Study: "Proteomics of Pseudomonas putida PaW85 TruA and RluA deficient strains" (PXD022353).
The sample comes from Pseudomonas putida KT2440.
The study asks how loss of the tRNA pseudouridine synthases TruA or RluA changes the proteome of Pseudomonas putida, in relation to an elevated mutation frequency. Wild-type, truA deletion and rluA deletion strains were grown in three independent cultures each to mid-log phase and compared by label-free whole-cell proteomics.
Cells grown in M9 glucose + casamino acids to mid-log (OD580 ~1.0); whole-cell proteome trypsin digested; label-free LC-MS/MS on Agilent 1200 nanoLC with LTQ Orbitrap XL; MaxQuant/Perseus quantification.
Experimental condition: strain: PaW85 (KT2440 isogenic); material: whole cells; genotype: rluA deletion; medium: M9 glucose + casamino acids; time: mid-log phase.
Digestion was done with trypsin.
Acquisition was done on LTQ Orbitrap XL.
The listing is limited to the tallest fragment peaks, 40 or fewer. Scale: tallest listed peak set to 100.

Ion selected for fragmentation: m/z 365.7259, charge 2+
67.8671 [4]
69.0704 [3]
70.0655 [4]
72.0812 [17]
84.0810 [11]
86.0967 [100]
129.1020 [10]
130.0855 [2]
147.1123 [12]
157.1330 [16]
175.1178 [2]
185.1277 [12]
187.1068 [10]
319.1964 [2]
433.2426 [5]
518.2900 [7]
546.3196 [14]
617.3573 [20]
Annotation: imm K-NH3 at 84.08, imm L/I at 86.10, y1-H2O at 129.10, y1-NH3 at 130.09, y1 at 147.11, a2 at 157.13, b2 at 185.13, y3 at 319.20, y4 at 433.24, y5 at 546.32, y6 at 617.36
Likeliest peptide: IAINTAK [0.85]; else LALNTAK [0.15]
I/L variants: identical fragment masses.
PTMs: none | Monoisotopic mass: 729.4385 Da | Mass error: -1.7 ppm | Residues the ladder does not order: T5-A6